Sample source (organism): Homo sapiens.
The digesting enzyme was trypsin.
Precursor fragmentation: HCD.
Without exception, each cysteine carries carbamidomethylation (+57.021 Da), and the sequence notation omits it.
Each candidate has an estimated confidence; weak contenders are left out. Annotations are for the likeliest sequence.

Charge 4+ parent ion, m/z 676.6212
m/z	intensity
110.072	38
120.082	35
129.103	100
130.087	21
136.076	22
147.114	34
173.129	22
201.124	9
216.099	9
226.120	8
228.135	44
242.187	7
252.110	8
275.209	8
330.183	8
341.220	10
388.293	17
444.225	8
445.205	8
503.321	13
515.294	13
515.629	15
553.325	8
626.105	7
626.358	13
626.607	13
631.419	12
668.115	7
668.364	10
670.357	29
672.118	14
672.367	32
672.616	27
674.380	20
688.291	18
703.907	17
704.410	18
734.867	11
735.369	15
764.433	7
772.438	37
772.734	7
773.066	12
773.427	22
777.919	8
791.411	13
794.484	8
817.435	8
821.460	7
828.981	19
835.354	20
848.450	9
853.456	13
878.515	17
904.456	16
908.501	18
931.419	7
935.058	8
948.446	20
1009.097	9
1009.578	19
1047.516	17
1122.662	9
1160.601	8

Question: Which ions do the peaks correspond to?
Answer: 110.07 imm. H | 120.08 imm. F | 129.10 y1-H2O | 130.09 y1-NH3 | 136.08 imm. Y | 147.11 y1 | 216.10 TN internal | 242.19 LK internal | 252.11 HN internal | 275.21 y2 | 388.29 y3 | 445.21 b4 | 503.32 y4 | 515.29 y13(3+) | 515.63 y13(3+) M+1 | 553.33 y9-NH3(2+) | 626.11 y21(4+) | 626.36 y21(4+) M+1 | 626.61 y21(4+) M+2 | 631.42 y5 | 672.12 prec-H2O(4+) | 672.37 prec-NH3(4+) | 672.62 prec-NH3(4+) M+1 | 688.29 b6 | 703.91 y12(2+) | 704.41 y12(2+) M+1 | 734.87 b13(2+) | 735.37 b13(2+) M+1 | 772.44 y13(2+) | 772.73 b20(3+) | 773.07 b20(3+) M+1 | 791.41 b14(2+) | 794.48 y6 | 828.98 y14(2+) | 878.52 y15(2+) | 931.42 b8-NH3 | 935.06 y16(2+) | 948.45 b8 | 1009.58 y8 | 1047.52 b9 | 1122.66 y9 | 1160.60 b10

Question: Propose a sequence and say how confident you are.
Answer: SDKNNEFIVIHNGIITNYKDLKK (secure, 99%)